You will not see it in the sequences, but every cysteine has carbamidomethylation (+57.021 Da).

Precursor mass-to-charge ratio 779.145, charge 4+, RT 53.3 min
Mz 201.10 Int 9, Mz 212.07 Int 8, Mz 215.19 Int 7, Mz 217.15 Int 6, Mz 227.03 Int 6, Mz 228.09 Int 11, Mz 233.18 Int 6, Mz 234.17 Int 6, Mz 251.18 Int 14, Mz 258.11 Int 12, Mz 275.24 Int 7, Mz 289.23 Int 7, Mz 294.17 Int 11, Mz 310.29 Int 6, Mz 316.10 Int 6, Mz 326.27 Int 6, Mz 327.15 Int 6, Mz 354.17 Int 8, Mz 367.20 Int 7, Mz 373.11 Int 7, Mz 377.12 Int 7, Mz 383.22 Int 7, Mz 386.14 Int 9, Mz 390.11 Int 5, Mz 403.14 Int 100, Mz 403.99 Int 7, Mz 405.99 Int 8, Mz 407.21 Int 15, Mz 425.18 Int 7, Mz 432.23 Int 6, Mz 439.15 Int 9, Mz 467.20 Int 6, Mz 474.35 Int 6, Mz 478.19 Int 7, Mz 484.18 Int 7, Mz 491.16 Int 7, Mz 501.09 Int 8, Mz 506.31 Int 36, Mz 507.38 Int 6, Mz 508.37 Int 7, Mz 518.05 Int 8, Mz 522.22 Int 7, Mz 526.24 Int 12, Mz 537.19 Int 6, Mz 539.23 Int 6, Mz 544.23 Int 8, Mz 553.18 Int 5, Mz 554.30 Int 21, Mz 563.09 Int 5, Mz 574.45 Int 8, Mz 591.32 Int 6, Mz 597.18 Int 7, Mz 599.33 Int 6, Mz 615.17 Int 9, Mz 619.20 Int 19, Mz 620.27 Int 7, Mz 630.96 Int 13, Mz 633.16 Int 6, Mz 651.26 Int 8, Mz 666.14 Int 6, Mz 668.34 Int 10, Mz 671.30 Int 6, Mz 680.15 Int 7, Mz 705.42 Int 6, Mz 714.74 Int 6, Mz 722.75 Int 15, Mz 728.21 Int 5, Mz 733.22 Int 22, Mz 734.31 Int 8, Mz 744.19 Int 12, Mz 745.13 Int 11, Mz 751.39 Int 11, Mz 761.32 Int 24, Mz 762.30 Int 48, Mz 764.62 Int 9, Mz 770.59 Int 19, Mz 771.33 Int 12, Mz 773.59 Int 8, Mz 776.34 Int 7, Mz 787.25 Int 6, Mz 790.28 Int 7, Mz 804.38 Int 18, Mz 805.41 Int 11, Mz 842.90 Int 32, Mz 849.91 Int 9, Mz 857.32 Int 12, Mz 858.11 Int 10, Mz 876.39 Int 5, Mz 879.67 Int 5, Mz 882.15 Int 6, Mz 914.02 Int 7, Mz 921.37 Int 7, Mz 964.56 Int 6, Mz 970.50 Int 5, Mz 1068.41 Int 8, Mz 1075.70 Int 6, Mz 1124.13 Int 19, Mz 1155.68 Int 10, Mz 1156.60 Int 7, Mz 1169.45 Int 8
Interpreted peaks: 294.17 (b3); 403.14 (b8 2+); 407.21 (b4); 506.31 (b5); 507.38 (b5 isotope); 522.22 (y4); 544.23 (y9 2+); 619.20 (b6); 620.27 (b6 isotope); 733.22 (b7); 734.31 (b7 isotope); 744.19 (b15 2+); 804.38 (b8); 805.41 (b8 isotope); 857.32 (y15 2+); 914.02 (y16 2+); 964.56 (y17 2+); 1155.68 (y21 2+)
Peptide: HGVIVINAPNGNTISTAEHTFAM[+15.9949]ISSLM[+15.9949]R
Estimated probability: 99%
Modified residues: oxidation on M23 and oxidation on M28
Molecular formula: C133H217N39O43S2
Matched intensity: 30%
Bond coverage: 12 of 28
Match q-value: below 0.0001
Protein's organism: Bacillus subtilis
Precursor neutral mass: 3112.551 Da

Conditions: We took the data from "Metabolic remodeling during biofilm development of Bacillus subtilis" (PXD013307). Organism: Bacillus subtilis subsp. subtilis NCIB 3610 = ATCC 6051 = DSM 10. Conditions of this sample: strain: NCIB 3610; material: pellicle biofilm cells; time: 32 h. The peptides come from proteins digested with trypsin. Spectra were acquired by HCD fragmentation. Expect fragment mass errors of up to 0.5 m/z.